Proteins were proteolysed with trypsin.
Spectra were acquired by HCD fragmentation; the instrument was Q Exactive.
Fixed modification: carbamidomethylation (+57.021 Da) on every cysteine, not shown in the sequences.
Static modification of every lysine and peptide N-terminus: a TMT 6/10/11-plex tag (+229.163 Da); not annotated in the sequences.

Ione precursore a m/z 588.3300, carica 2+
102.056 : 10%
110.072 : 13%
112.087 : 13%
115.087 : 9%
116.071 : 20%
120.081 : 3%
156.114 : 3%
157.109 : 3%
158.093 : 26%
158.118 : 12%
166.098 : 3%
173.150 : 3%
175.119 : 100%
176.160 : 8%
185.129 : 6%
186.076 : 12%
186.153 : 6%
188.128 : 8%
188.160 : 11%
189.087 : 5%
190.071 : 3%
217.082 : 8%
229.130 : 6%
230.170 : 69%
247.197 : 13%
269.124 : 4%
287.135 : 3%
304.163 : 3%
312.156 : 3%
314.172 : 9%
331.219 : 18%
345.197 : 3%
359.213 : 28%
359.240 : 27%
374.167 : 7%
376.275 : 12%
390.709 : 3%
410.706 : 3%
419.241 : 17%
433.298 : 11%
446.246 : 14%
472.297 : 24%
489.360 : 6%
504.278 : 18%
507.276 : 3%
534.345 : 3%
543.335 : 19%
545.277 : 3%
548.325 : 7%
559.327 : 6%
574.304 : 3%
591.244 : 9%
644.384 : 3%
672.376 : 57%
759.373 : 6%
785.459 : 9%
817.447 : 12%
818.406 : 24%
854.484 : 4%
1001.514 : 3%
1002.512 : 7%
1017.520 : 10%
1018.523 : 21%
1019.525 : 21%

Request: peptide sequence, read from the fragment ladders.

The precursor sits at m/z 588.3300 with charge 2+, so the neutral mass is 1174.645 Da.

The y series goes from the C-terminus, and its starting value is water plus a proton (19.018):
y1 175.119: +156.101 = R
y2 304.163: +129.044 = E
y4 504.278: +200.115 = a gap that fits L/I + S, or T + V (order open)
y(n) 817.447: +313.169 = an open gap
From the last y ion up to MH+: 358.21 = E with the terminal +229.16

b series, reading in from the N-terminus, initial value a proton (1.007):
b1 359.213: +358.206 = E with the terminal +229.16
b2 472.297: +113.084 = L/I
b3 543.335: +71.038 = A
b4 672.376: +129.041 = E
b5 785.459: +113.083 = L/I
Going from the last b ion to the whole peptide (MH+ minus water): 372.18 = an open gap

Given the precursor mass, the b ion at 785.459 and the y ion at 304.163 break bonds that are 87.04 apart: S

Matched to ELAEISER, 1174.640 Da calc. The steps do not tell L from I, so the letters chosen there are not shown by the ladders.

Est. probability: 99%
Assigned peaks: immonium E 102.056; immonium R-NH3 112.087; y1-H2O 157.109; y1-NH3 158.093; y1 175.119; LA internal 185.129; SE-CO internal 189.087; SE internal 217.082; whole tag 230.170; y2-NH3 287.135; y2 304.163; LAE internal 314.172; a1 331.219; b1 359.213; y3-NH3 374.167; b2 472.297; y4 504.278; b3 543.335; a4 644.384; b4 672.376; b5 785.459; y7 817.447; b6-H2O 854.484